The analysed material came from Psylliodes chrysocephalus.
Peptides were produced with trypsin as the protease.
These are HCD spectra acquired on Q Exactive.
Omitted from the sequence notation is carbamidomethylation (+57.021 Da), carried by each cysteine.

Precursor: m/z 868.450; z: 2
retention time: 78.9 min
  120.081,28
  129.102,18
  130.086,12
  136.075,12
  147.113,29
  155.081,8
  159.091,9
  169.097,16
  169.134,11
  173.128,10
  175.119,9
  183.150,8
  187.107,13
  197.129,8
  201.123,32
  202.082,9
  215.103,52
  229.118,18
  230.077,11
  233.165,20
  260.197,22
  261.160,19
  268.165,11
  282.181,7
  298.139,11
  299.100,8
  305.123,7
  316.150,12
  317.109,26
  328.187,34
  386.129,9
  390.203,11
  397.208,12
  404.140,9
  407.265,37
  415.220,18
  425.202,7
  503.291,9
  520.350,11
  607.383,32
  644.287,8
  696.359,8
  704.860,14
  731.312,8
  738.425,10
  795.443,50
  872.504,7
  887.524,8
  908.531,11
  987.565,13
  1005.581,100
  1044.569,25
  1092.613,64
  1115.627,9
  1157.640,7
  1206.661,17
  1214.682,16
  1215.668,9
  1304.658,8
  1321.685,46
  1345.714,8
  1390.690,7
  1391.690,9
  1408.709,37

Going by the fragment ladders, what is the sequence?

Precursor (2+) at m/z 868.450: neutral mass 1734.885 Da.

y ions in order from the C-terminus, measured from water plus a proton (19.018):
y1 147.113: +128.095 = K
y2 260.197: +113.084 = L/I
y3 407.265: +147.068 = F
y4 520.350: +113.085 = L/I
y5 607.383: +87.033 = S
y6 738.425: +131.042 = M
y7 795.443: +57.018 = G
y8 908.531: +113.088 = L/I
y9 1005.581: +97.050 = P
y10 1092.613: +87.032 = S
y11 1206.661: +114.048 = N
y12 1321.685: +115.024 = a gap consistent with D
y13 1408.709: +87.024 = S
From the final y ion to the full peptide (MH+): 327.18 = unidentified residues

b series from the N-terminal end, starting value H+ (1.007):
b2 215.103: +214.096 = maybe D + V; order not shown
b3 328.187: +113.084 = L/I
b4 415.220: +87.033 = S
b6 644.287: +229.067 = maybe D + N; order not shown

That gives [214.096]LS[115.024]NSPLGMSLFLK; these steps do not settle the rest. L = Leu or Ile.

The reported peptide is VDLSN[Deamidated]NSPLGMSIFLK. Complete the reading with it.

VD weighs 214.095, for the gap of 214.096.
N[Deamidated] weighs 115.027, for the gap of 115.024.
Total: 1734.886 Da calculated, 1734.885 Da from the precursor.

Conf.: high, 90%
Competing matches: VDLSNN[Deamidated]SPLGMSIFLK [very low, 10%]
Fragment matches, taking the likeliest candidate: Imm-F (120.081), y1-H2O+ (129.102), y1-NH3+ (130.086), y1+ (147.113), LS-CO internal (173.128), a2+ (187.107), LS internal (201.123), NS internal (202.082), b2+ (215.103), DL internal (229.118), N[Deamidated]N internal (230.077), IF-CO internal (233.165), y2+ (260.197), IF internal (261.160), PLG internal (268.165), DLS-H2O internal (298.139), SN[Deamidated]N-H2O internal (299.100), DLS internal (316.150), SN[Deamidated]N internal (317.109), b3+ (328.187), b4-H2O+ (397.208), SN[Deamidated]NS internal (404.140), y3+ (407.265), b4+ (415.220), y9++ (503.291), y4+ (520.350), y5+ (607.383), b6+ (644.287), y13++ (704.860), y6+ (738.425), y7+ (795.443), y8+ (908.531), y9-H2O+ (987.565), y9+ (1005.581), y10+ (1092.613), y11+ (1206.661), y12-NH3+ (1304.658), y12+ (1321.685), y13-H2O+ (1390.690), y13-NH3+ (1391.690), y13+ (1408.709)